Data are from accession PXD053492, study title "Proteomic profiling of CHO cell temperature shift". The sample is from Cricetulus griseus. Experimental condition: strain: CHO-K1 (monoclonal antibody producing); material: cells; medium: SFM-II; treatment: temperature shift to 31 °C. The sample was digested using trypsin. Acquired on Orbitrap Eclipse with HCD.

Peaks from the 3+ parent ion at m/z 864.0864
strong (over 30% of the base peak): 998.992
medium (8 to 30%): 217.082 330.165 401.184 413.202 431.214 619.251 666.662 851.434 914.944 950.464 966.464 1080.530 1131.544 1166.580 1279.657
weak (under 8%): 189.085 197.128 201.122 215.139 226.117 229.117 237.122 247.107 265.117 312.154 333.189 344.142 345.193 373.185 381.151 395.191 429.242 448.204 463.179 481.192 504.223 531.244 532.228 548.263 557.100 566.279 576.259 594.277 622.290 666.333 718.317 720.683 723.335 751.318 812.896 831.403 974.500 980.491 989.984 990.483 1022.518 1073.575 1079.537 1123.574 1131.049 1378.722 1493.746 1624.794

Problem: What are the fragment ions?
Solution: y(5) 622.290, y(6) 723.335, y(7) 851.434, y(9) 1079.537, y(10) 1166.580, y(11) 1279.657, y(12) 1378.722, y(13) 1493.746, y(14)++ 812.896, y(16)++ 914.944, y(17)++ 950.464, y(18)++ 998.992, y(19)++ 1080.530, y(20)++ 1131.049, b(2) 217.082, b(3) 330.165, b(4) 431.214, b(5) 594.277, b(9) 966.464, b(15) 1624.794, y(18)-H2O++ 989.984, y(18)-NH3++ 990.483, b(3)-H2O 312.154, b(4)-H2O 413.202, b(5)-H2O 576.259, a(2) 189.085, a(5) 566.279, int. IT-H2O 197.128, int. IS 201.122, int. IT 215.139, int. PAG 226.117, int. DI 229.117, int. TY-CO 237.122, int. TY-H2O 247.107, int. TY 265.117, int. PAGF 373.185, int. PAGFM 504.223, int. PAGFMD 619.251, y(20)++ isotope 1131.544

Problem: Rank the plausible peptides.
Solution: TDITYPAGFMDVISIDKTGENFR 99%

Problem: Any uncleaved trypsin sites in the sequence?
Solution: It contains 1, located after K17.

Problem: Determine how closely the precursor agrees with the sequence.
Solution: The theoretical m/z is 864.0880, which gives an error of -1.8 ppm.

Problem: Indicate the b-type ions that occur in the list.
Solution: b2, b3, b4, b5, b9 and b15.

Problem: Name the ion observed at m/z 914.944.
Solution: The signal at m/z 914.944 is annotated y(16)++: the last 16 residues (GFMDVISIDKTGENFR), charge 2+.